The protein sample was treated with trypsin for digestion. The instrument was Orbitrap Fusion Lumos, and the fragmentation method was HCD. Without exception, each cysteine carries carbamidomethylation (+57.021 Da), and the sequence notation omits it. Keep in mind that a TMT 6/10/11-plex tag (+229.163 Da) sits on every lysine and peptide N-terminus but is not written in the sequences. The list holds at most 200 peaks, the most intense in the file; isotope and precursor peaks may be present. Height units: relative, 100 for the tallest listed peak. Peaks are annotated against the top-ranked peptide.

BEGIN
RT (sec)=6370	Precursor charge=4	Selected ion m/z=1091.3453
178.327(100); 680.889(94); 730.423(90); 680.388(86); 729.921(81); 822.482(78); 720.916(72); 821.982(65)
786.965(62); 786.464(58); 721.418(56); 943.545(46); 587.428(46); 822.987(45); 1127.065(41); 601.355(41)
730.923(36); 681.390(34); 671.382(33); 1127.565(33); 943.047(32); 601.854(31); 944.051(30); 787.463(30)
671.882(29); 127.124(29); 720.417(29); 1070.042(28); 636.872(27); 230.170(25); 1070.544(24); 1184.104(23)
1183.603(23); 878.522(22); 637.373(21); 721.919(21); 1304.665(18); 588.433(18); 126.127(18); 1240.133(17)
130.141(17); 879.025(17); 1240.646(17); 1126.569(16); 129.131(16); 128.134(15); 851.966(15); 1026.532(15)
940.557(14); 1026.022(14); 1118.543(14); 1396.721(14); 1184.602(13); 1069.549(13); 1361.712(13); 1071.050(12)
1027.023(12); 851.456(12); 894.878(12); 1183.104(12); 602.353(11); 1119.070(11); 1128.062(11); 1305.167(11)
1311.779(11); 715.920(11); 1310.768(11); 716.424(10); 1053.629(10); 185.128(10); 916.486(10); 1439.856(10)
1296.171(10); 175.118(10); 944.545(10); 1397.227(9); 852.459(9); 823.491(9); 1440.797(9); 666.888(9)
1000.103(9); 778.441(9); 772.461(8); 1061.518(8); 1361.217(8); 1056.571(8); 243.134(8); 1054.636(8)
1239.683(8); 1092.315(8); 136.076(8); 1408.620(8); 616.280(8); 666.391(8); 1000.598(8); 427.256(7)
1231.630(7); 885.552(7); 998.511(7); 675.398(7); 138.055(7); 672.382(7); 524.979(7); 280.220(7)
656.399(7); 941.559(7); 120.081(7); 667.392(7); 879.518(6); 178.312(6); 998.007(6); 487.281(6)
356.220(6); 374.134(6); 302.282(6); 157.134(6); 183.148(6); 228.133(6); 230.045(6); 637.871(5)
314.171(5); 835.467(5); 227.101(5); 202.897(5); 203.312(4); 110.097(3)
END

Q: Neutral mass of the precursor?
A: 4361.352 Da; that is (m/z − 1.00728) times 4.

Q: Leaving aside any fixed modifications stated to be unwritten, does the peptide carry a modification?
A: Nope.

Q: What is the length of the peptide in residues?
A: Length: 33 residues.

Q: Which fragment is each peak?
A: 175.118: y1 +R; 940.557: y5; 1053.629: y6 +I; 1310.768: y9 +GSI; 720.417: y10^2 +E; 851.456: y12^2 +FD; 1026.022: y15^2 +GYE; 1069.549: y16^2 +S; 1126.569: y17^2 +N; 1183.104: y18^2 +L; 587.428: b1 +K; 601.355: b7^2; 636.872: b8^2 +A; 680.388: b9^2 +S; 729.921: b10^2 +V; 786.464: b11^2 +I; 821.982: b12^2 +A; 878.522: b13^2 +L; 943.047: b14^2 +E; 671.382: b9-H2O^2; 720.916: b10-H2O^2; 157.134: int IA-CO; 185.128: int IA; 228.133: int LN; 243.134: int LE; 314.171: int ALE; 356.220: int LEL; 427.256: int IALE; 120.081: F immonium; 136.076: Y immonium; 230.170: intact tag; 126.127: reporter ion; 127.124: reporter ion; 128.134: reporter ion; 129.131: reporter ion; 130.141: reporter ion; 588.433: b1 iso1; 601.854: b7^2 iso1; 602.353: b7^2 iso2; 637.373: b8^2 iso1; 637.871: b8^2 iso2; 671.882: b9-H2O^2 iso1; 672.382: b9-H2O^2 iso2; 680.889: b9^2 iso1; 681.390: b9^2 iso2; 721.418: b10-H2O^2 iso1; 721.919: b10-H2O^2 iso2; 730.423: b10^2 iso1; 730.923: b10^2 iso2; 786.965: b11^2 iso1; 787.463: b11^2 iso2; 822.482: b12^2 iso1; 822.987: b12^2 iso2; 823.491: b12^2 iso3; 879.025: b13^2 iso1; 941.559: y5 iso1; 943.545: b14^2 iso1; 944.051: b14^2 iso2; 944.545: b14^2 iso3; 1026.532: y15^2 iso1; 1054.636: y6 iso1; 1070.042: y16^2 iso1; 1070.544: y16^2 iso2; 1071.050: y16^2 iso3; 1127.065: y17^2 iso1; 1127.565: y17^2 iso2; 1128.062: y17^2 iso3; 1183.603: y18^2 iso1; 1184.104: y18^2 iso2; 1184.602: y18^2 iso3; 1311.779: y9 iso1

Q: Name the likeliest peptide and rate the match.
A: {"KPPTFGDASVIALELLNSGYEFDEGSIIFNKFR": 0.99}

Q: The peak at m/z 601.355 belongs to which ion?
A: The peak at m/z 601.355 comes from b7^2, that is, the first 7 residues (KPPTFGD), charge 2+.